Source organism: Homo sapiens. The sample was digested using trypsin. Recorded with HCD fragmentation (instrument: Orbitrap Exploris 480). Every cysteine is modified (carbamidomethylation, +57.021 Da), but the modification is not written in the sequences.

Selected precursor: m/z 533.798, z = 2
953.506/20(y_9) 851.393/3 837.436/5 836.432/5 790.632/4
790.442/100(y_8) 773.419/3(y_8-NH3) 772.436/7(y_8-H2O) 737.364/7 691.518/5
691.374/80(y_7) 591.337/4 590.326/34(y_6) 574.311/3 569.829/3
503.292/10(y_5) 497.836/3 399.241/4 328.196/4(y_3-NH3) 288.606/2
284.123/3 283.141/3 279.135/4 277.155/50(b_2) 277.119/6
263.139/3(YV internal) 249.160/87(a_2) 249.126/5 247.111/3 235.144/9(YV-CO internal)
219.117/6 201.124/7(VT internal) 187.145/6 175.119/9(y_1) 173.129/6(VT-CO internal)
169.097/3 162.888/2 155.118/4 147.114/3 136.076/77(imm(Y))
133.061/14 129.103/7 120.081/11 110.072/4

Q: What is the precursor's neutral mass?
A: Subtract 1.00728 from the m/z and multiply the result by 2: 1065.581 Da.

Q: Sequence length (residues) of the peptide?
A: 10 amino acid residues.

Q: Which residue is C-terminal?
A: Arginine, written R.

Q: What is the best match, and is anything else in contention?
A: LYVTSSAGIR
Match probability: 0.99

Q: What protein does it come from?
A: Dipeptidase 1 (DPEP1, P16444), residues 117 to 126.